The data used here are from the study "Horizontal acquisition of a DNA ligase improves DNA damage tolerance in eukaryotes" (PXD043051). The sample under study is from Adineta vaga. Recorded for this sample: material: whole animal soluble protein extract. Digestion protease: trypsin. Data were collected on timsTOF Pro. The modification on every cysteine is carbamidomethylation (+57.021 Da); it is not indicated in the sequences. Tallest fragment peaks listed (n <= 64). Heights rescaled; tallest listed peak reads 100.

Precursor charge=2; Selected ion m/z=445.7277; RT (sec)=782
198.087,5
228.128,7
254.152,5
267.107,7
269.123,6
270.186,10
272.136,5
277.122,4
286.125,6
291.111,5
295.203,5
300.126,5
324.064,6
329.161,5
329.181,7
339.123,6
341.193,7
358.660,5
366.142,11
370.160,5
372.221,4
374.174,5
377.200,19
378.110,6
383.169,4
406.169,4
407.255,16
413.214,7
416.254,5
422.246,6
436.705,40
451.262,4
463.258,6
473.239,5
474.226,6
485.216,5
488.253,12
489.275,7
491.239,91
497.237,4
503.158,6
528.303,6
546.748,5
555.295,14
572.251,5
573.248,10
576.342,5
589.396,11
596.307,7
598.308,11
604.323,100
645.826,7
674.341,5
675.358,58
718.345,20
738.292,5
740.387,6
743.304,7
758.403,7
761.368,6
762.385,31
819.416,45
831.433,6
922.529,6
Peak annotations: 377.200 is y3 +AMR, 491.239 is y4 +N, 604.323 is y5 +L, 675.358 is y6 +A, 762.385 is y7 +S, 819.416 is y8 +G, 198.087 is b3-H2O, 269.123 is b4-H2O, 497.237 is b6-NH3, 329.181 is GSAL internal
Possible identities:
  AGSALNAMR | 0.99
Mods: none
Monoisotopic mass: 889.4440 Da
Precursor mass error: -3.5 ppm
Backbone bonds with an ion: 6 of 8
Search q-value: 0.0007
Observed mass: 889.441 Da
Order not fixed by the main ion series: A7-R9